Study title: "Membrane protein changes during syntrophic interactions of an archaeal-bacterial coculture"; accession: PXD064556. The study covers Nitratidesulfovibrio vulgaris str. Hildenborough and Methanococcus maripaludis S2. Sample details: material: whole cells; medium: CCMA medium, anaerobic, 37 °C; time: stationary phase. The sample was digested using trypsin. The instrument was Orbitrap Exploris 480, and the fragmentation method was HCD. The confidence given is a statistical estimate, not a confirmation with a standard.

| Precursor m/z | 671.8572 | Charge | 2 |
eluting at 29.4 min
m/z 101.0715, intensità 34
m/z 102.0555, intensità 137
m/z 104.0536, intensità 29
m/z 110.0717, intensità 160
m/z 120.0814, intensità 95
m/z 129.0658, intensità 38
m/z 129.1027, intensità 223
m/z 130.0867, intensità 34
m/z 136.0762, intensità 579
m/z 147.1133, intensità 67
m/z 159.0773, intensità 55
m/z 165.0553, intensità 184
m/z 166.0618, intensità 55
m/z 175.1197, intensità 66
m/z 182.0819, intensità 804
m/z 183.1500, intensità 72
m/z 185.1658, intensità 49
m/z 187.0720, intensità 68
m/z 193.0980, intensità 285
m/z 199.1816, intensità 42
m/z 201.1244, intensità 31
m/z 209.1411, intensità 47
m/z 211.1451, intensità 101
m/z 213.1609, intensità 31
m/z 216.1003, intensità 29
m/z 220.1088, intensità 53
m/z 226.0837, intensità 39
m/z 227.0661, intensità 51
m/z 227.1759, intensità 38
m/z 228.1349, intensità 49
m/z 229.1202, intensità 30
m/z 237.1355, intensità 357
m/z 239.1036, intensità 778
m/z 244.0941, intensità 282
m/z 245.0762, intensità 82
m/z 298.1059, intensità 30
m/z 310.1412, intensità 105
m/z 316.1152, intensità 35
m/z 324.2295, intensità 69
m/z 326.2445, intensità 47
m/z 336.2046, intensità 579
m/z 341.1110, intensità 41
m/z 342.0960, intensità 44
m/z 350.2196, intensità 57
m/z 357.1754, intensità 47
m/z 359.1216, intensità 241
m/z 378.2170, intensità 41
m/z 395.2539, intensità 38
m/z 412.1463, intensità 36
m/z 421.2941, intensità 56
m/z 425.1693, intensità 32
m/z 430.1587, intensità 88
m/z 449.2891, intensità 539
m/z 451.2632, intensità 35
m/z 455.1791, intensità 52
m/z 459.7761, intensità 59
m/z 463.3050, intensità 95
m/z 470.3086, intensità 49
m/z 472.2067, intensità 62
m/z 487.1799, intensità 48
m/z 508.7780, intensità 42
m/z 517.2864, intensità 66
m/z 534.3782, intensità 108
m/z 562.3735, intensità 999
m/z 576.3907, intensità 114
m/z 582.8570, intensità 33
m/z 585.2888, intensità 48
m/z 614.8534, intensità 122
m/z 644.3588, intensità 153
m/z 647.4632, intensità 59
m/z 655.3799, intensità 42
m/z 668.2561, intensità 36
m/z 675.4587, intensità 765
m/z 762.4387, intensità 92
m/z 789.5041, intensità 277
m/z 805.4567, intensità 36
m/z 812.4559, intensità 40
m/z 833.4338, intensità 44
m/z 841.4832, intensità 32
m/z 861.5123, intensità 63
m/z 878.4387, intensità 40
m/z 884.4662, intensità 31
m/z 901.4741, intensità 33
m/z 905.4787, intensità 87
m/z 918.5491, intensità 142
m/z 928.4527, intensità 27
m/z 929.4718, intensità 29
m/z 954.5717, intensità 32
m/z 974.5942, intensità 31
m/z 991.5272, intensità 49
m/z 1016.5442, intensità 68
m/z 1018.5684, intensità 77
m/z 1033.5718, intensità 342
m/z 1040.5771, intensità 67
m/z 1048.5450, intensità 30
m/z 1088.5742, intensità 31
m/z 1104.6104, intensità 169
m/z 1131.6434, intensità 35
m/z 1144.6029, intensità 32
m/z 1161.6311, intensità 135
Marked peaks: 182.08: y1 +Y, 239.10: y2 +G, 310.14: y3 +A, 425.17: y4 +D, 668.26: y6 +NE, 237.14: b2 +VH, 336.20: b3 +V, 449.29: b4 +I, 562.37: b5 +L, 675.46: b6 +I, 789.50: b7 +N, 395.25: b7++, 918.55: b8 +E, 459.78: b8++, 1033.57: b9 +D, 517.29: b9++, 1104.61: b10 +A, 1161.63: b11 +G, 1088.57: y10-H2O, 451.26: b8-NH3++, 1016.54: b9-NH3, 508.78: b9-NH3++, 1144.60: b11-NH3, 209.14: a2, 421.29: a4, 534.38: a5, 647.46: a6, 101.07: int(AG-CO), 129.07: int(AG), 159.08: int(DA-CO), 185.17: int(VI-CO), 187.07: int(DA), 199.18: int(IL-CO), 213.16: int(VI), 216.10: int(NE-CO), 226.08: int(NE-H2O), 227.07: int(ED-H2O), 227.18: int(IL), 228.13: int(IN), 244.09: int(NE), 245.08: int(ED), 298.11: int(EDA-H2O), 316.12: int(EDA), 326.24: int(VIL), 341.11: int(NED-H2O), 350.22: int(HVI), 357.18: int(INE), 359.12: int(NED), 430.16: int(NEDA), 463.31: int(HVIL), 472.21: int(INED), 102.06: imm(E), 110.07: imm(H), 136.08: imm(Y)
Peptide: VHVILINEDAGY [almost certain]
PTMs: none
Elemental formula: C61H95N15O19
Monoisotopic mass: 1341.6929 Da
Precursor error: +5.2 ppm
Source protein: LUD domain-containing protein (DVU_2138, Q72A59)
Residues: 206-217
Observed mass: 1341.700 Da
Residues the ladder does not order: V1-H2
Looks chimeric with: IPLLGQEM(ox)VVVK (2+, m/z 671.40): 147.11: y1, 211.15: b2, 324.23: b3, 905.48: y8, 1018.57: y9, 1131.64: y10